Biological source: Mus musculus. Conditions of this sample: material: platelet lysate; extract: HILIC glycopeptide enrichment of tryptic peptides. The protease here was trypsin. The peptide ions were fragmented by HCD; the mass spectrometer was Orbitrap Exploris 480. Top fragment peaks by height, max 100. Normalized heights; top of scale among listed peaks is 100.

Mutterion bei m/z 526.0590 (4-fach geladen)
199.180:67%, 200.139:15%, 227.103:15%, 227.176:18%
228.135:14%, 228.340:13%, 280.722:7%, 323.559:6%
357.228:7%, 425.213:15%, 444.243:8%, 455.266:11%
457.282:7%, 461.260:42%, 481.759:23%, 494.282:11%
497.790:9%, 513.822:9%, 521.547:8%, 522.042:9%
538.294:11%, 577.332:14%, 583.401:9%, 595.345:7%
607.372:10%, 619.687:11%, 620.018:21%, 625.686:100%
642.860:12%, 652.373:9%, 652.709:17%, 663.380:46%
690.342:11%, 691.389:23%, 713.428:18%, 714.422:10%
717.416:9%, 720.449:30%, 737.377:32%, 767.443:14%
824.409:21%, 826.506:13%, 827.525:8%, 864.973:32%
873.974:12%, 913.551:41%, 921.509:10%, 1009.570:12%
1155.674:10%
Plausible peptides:
1. LLSIRHPEELSLLRAPEK | near certain
Modified residues: none
Molecular formula: C94H161N27O27
Calculated mass: 2100.2055 Da
Precursor error: +0.7 ppm
Protein match: Fermitin family homolog 3 (Fermt3, Q8K1B8)
Position in protein: 130-147
Species: Mus musculus
Measured neutral mass: 2100.207 Da
Order not shown by the fragments: S3-R5, L13-R14, A15-E17
Assignments: 199.180 [a2], 227.103 [internal PE], 227.176 [b2], 444.243 [y4], 457.282 [y8++], 461.260 [y12+++], 494.282 [internal SIRH], 497.790 [y17++++], 513.822 [y9++], 521.547 [precursor-H2O++++], 538.294 [b9++], 583.401 [b5], 625.686 [y16+++], 642.860 [y11++], 652.373 [b17+++], 652.709 [b17+++ iso1], 663.380 [y17+++], 691.389 [y12++], 713.428 [y6], 720.449 [b6], 826.506 [y7], 913.551 [y8], 1155.674 [y10]